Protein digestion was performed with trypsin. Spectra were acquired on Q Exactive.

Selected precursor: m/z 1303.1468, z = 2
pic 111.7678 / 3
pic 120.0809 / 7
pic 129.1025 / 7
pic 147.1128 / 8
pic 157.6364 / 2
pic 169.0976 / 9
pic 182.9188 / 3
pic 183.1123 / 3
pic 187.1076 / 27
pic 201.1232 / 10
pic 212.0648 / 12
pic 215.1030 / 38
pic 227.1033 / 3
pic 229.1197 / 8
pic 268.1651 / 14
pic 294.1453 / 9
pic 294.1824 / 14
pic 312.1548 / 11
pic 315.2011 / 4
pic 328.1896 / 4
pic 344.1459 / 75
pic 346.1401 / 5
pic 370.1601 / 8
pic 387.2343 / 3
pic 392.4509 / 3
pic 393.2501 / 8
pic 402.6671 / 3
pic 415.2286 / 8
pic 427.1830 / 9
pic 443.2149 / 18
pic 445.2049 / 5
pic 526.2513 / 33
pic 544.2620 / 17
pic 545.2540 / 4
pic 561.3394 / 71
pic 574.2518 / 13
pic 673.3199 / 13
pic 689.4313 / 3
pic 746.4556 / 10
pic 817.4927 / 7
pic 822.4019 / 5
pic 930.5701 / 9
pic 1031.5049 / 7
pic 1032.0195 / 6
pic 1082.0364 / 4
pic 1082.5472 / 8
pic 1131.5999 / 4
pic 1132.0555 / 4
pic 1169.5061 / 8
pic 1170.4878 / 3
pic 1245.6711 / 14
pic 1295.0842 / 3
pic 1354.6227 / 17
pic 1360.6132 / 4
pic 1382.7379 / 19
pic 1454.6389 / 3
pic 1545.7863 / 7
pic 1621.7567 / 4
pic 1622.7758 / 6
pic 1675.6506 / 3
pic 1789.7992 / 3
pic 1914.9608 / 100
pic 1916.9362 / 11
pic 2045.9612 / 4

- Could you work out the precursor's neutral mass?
  It is 2604.279 Da, since (m/z − 1.00728) × 2 gives that value.

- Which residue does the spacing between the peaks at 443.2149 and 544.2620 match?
  With a residue mass of 101.0477, threonine (T) matches the gap of 101.0471.

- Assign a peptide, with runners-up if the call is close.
  DVEVTFPEEYHAEELAGKPAVFK (very high, 99%)

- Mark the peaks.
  {"120.0809": "Imm-F", "129.1025": "y1-H2O", "147.1128": "y1", "169.0976": "internal PA", "183.1123": "internal VT-H2O", "187.1076": "a2", "201.1232": "internal VT", "215.1030": "b2", "227.1033": "internal PE", "229.1197": "internal VE", "268.1651": "internal PAV", "294.1824": "y2", "328.1896": "internal VEV", "344.1459": "b3", "393.2501": "y3", "443.2149": "b4", "526.2513": "b5-H2O", "544.2620": "b5", "561.3394": "y5", "673.3199": "b6-H2O", "689.4313": "y6", "746.4556": "y7", "817.4927": "y8", "930.5701": "y9", "1082.0364": "y19^2+", "1082.5472": "y19^2+ iso1", "1914.9608": "y17"}